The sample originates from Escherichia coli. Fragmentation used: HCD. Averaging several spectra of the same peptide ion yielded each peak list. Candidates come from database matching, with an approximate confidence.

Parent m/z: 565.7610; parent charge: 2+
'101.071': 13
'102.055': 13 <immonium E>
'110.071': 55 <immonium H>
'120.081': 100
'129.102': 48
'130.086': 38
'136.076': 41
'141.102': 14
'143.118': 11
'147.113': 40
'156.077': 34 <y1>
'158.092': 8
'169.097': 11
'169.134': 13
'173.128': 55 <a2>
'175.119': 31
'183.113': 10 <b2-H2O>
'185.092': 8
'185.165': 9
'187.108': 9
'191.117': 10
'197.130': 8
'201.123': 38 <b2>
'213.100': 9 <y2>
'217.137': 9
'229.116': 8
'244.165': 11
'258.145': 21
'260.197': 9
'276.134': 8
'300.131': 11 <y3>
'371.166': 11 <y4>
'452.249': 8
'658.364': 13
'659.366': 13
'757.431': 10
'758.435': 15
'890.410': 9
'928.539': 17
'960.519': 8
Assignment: ISLDEAMASGH [secure, 99%]
Formula: C46H75N13O18S
Monoisotopic mass: 1129.5074 Da
Matched intensity: 29%
Protein: Phosphoglucomutase (pgm, P36938)
Protein's organism: Escherichia coli